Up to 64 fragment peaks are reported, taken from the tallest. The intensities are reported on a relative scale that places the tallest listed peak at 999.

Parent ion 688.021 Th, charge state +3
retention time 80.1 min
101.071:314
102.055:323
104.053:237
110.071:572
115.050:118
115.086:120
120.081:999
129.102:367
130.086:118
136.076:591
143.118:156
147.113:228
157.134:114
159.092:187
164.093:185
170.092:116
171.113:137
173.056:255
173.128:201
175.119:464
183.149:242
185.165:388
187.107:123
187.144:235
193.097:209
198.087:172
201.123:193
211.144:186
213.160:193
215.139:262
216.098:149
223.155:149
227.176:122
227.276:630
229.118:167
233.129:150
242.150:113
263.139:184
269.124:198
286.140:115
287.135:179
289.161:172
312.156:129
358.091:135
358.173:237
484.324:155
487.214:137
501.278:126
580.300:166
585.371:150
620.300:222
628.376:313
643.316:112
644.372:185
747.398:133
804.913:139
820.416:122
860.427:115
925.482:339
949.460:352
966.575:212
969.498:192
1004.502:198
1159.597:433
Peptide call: [Carbamyl]-ATAAEVFGLPLETVTSEQR (probable, 85%)
PTMs: carbamylation on the N-terminus
Monoisotopic mass: 2061.0378 Da
Matched intensity: 31%
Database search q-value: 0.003
Marked peaks:
175.119,y1 +R
620.300,y5
820.416,y7 +TV
949.460,y8 +E
1159.597,y10 +PL
580.300,y10++
115.050,b1 +[Carbamyl]-A
216.098,b2 +T
287.135,b3 +A
358.173,b4 +A
487.214,b5 +E
198.087,b2-H2O
269.124,b3-H2O
101.071,immonium Q
102.055,immonium E
120.081,immonium F

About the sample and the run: The enzyme used for digestion was trypsin. Acquired with HCD fragmentation.